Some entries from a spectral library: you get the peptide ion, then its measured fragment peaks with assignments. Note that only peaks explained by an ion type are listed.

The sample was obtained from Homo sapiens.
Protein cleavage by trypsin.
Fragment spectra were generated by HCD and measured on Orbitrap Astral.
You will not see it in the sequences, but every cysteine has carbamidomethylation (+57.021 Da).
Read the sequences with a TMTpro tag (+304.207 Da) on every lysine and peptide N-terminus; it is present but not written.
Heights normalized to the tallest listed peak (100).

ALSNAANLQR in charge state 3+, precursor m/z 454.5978
376.2512   100.0 [b1]
530.3047   86.6 [y4]
489.3354   67.0 [b2]
601.3398   59.0 [y5]
175.1186   41.5 [y1]
576.3639   33.6 [b3]
690.4089   31.9 [b4]
513.2742   27.4 [y4-NH3]
558.3544   17.8 [b3-H2O]
416.2608   15.1 [y3]
761.4491   14.7 [b5]
348.2550   10.7 [a1]
672.3827   9.4 [y6]
286.1491   9.2 [y2-NH3]
303.1746   9.2 [y2]
461.3411   9.2 [a2]
Estimated probability: 0.99

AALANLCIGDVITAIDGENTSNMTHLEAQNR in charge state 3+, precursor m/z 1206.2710
858.5334   100.0 [b6]
745.4525   90.1 [b5]
560.3716   84.1 [b3]
1018.5690   56.7 [b7]
631.4096   54.0 [b4]
617.2969   51.6 [y5]
730.3848   39.4 [y6]
417.2193   34.0 [y3]
376.2503   33.5 [b1]
272.1265   33.2 [int GDV]
488.2572   33.0 [y4]
447.2893   30.8 [b2]
446.1704   30.2 [int CIGD]
1300.5969   26.5 [y11]
1401.6691   25.9 [y12]
867.4437   24.6 [y7]
1131.6466   20.9 [b8]
968.4904   20.7 [y8]
1303.7036   18.5 [b10]
Estimated probability: 0.99

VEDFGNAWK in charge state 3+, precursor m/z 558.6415
451.3191   100.0 [y1]
648.3527   97.9 [b3]
120.0805   77.4 [F immonium]
637.3983   76.0 [y2]
159.0912   65.5 [W immonium]
404.2837   32.6 [b1]
310.6883   30.1 [y2-NH3++]
966.4843   24.8 [b6]
852.4409   22.8 [b5]
533.3233   20.9 [b2]
172.0708   18.8 [int GN]
795.4261   16.7 [b4]
1037.5187   16.7 [b7]
305.2156   13.4 [cleaved tag]
630.3431   7.5 [b3-H2O]
505.3349   7.4 [a2]
319.1390   6.6 [int FGN]
376.2853   6.5 [a1]
186.0877   6.2 [int NA]
243.1084   5.9 [int GNA]
245.0786   5.8 [int ED]
144.0776   5.3 [int GN-CO]
158.0906   5.3 [int NA-CO]
Estimated probability: 0.99

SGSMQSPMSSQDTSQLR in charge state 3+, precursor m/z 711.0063
1021.4887   100.0 [y9]
536.2975   88.2 [b3]
1249.5868   85.9 [y11]
667.3400   81.1 [b4]
882.4329   73.3 [b6]
604.3379   50.5 [y5]
934.4576   49.5 [y8]
175.1191   47.3 [y1]
864.4226   44.4 [b6-H2O]
1152.5400   44.0 [y10]
719.3641   31.1 [y6]
639.3439   24.3 [a4]
795.3943   22.5 [b5]
288.2035   17.9 [y2]
518.2857   17.7 [b3-H2O]
305.2124   17.2 [cleaved tag]
767.4061   14.8 [a5]
847.4214   13.9 [y7]
Estimated probability: 0.99

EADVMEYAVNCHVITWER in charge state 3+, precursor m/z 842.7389
719.3899   100.0 [b4]
136.0748   84.4 [Y immonium]
620.3174   57.5 [b3]
979.4681   57.3 [b6]
1214.5690   49.1 [y9]
704.3695   40.6 [y5]
591.2891   40.3 [y4]
803.4432   31.8 [y6]
110.0708   30.0 [H immonium]
175.1192   29.9 [y1]
850.4263   23.3 [b5]
1313.6409   22.2 [y10]
1142.5398   19.5 [b7]
305.2143   19.1 [cleaved tag]
940.5007   13.5 [y7]
607.7885   13.3 [y9++]
490.2401   13.2 [y3]
1213.5742   12.6 [b8]
261.0892   11.7 [int ME]
Estimated probability: 0.99